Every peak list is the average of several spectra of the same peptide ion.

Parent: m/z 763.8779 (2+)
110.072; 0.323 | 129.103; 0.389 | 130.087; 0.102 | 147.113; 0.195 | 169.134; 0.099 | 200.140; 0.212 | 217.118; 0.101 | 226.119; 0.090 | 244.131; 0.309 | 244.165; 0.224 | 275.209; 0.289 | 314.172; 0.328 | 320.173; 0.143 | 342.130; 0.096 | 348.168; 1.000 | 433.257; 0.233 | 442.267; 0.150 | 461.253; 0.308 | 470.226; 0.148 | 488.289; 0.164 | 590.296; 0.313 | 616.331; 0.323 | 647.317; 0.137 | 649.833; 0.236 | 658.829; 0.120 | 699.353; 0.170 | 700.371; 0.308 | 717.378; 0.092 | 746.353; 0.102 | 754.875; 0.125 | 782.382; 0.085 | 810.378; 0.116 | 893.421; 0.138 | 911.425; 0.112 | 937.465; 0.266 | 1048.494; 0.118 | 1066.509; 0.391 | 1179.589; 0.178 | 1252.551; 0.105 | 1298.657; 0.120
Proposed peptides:
1. E(-18.01)VHIEGYTPEDKK (prob. 99%)
Mods: cyclisation to pyroglutamate on E1
Theoretical neutral mass: 1525.7413 Da
Protein match: Probable Fe(2+)-trafficking protein (yggX, P0A8P3)
Position in protein: 79-91
Organism: Escherichia coli
Order not fixed by the main ion series: E1-V2, P9-D11
Ion assignments: 110.072 -> imm. H, 129.103 -> y1-H2O, 130.087 -> y1-NH3, 147.113 -> y1, 244.131 -> internal DK, 275.209 -> y2, 320.173 -> a3, 342.130 -> internal PED, 348.168 -> b3, 433.257 -> a4, 461.253 -> b4, 470.226 -> internal PEDK, 590.296 -> b5, 616.331 -> y5, 647.317 -> b6, 658.829 -> y11^2, 717.378 -> y6, 754.875 -> precursor-H2O^2, 782.382 -> a7, 810.378 -> b7, 893.421 -> b8-H2O, 911.425 -> b8, 937.465 -> y8, 1048.494 -> y9-H2O, 1066.509 -> y9, 1179.589 -> y10, 1252.551 -> b11

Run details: organism=Escherichia coli. Fragmentation by HCD.